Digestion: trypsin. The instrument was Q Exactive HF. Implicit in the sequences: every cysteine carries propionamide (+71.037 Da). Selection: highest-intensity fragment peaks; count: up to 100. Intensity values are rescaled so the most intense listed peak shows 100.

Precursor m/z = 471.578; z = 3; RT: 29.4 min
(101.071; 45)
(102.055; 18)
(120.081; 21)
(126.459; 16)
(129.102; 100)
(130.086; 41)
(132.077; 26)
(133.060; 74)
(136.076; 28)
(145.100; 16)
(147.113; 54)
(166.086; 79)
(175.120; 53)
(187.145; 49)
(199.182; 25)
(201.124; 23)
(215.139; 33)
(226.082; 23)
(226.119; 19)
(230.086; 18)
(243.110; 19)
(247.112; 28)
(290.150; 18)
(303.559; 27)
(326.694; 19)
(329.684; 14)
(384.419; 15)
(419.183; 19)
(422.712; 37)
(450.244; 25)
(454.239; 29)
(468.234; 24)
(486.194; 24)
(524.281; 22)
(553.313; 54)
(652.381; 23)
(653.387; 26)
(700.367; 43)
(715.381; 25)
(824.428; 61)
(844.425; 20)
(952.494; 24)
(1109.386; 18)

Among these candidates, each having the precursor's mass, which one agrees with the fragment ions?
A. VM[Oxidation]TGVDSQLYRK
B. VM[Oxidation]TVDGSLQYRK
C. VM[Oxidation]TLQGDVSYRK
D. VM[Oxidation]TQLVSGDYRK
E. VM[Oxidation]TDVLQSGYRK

C
Matched b and y fragment ions: 2 for A, 2 for B, 7 for C, 3 for D and 2 for E.

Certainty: very strong
What each peak is: immonium Q 101.071, y1-H2O 129.102, y1-NH3 130.086, immonium Y 136.076, y1 147.113, b2 247.112, y5(2+) 326.694, precursor-CH4SO(3+) 450.244, y8-NH3(2+) 468.234, y9-H2O(2+) 524.281, y4 553.313, y5 652.381, y7 824.428, y8 952.494